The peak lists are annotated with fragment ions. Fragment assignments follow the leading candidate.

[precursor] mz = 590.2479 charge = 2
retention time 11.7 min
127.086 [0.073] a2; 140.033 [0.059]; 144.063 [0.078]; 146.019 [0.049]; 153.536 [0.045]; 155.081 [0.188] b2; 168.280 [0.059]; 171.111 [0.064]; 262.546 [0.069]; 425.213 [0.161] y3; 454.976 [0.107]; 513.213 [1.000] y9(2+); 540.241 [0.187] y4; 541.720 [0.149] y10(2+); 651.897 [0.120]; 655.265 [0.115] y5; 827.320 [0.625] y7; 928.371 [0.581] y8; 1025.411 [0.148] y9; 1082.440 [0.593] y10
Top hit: PGPTGDDDYSR (prob. 0.99)
Cleavages seen: 7 of 10
Protein: Probable thioesterase PNKD (PNKD, Q8N490)
Position in protein: 358-368
Species: Homo sapiens
Precursor neutral mass: 1178.481 Da
Stretches of unproven order: G5-D6, Y9-R11

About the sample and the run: Taxon: Homo sapiens. The method of fragmentation was HCD.